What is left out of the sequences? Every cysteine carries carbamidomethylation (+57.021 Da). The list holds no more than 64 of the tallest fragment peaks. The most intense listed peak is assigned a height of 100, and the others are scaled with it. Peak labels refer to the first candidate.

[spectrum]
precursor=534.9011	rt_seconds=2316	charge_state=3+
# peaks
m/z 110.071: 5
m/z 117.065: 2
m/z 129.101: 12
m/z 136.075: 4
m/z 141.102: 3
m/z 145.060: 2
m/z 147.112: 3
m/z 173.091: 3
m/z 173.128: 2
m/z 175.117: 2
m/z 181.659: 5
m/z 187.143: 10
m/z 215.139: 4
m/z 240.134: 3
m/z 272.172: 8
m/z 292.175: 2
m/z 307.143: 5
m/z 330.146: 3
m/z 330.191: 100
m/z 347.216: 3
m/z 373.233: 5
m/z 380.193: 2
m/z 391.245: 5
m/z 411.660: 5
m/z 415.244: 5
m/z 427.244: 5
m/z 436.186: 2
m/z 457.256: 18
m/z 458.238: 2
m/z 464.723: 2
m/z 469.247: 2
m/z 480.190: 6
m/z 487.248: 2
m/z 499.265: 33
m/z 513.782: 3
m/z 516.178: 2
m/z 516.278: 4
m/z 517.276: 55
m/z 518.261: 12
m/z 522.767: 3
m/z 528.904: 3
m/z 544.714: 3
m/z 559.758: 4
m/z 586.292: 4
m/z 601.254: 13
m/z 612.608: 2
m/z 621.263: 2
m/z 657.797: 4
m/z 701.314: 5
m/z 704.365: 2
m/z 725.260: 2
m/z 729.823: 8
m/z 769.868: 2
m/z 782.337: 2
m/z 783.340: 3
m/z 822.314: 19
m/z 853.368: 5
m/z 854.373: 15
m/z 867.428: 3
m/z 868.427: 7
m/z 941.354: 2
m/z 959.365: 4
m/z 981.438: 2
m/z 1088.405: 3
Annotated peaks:
  147.11 y1
  307.14 y2
  436.19 y3
  725.26 y5
  822.31 y6
  411.66 y6²⁺
  959.37 y7
  480.19 y7²⁺
  1088.41 y8
  544.71 y8²⁺
  601.25 y9²⁺
  657.80 y10²⁺
  701.31 y11²⁺
  729.82 y12²⁺
  145.06 b2
  129.10 y1-H2O
  941.35 y7-H2O
  117.07 a2
  528.90 p-H2O³⁺
  380.19 int IEH
  516.18 int PCEE
  110.07 H immonium
Top candidate: GSGSIIEHPCEECK
Probability: 99%
Modified residues: only the fixed ones | Mass error: +0.0 ppm | Share of listed intensity explained: 24% | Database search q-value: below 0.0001 | Protein match: Chaperone protein DnaJ 1 (dnaJ1, P9WNV9) | Residues: 221-234 | Protein's organism: Mycobacterium tuberculosis | Neutral mass: 1601.681 Da | Residues whose order the peaks leave open: G1-S2, C10-E11

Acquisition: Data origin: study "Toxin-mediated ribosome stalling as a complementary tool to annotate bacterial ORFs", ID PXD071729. The sample under study is from Mycobacterium tuberculosis H37Rv. The enzyme used for digestion was trypsin. Measured on Orbitrap Eclipse.